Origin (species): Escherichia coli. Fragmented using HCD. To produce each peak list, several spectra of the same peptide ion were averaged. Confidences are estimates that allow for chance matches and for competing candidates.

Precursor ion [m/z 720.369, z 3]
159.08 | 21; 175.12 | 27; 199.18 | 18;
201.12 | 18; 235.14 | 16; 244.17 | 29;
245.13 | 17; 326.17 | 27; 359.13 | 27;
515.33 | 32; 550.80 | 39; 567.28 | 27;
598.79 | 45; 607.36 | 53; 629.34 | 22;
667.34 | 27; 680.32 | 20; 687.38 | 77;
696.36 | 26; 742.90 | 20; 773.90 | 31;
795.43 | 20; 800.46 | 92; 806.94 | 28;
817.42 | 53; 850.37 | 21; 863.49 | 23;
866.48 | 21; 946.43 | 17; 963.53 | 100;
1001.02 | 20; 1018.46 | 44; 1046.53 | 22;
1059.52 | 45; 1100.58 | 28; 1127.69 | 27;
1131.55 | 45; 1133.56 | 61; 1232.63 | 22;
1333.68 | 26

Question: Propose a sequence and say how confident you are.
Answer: SAN(+0.98)C(+57.02)LKAEAIHYIGDLVQR (very strong, 99%)

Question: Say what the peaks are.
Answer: 159.08 b2, 175.12 y1, 515.33 y4, 550.80 y9^2+, 598.79 b11^2+, 629.34 y16^3+, 680.32 b12^2+, 687.38 y6, 742.90 y13^2+, 800.46 y7, 806.94 y14^2+, 863.49 y15^2+, 946.43 b9, 963.53 y8, 1001.02 y17^2+, 1059.52 b10, 1100.58 y9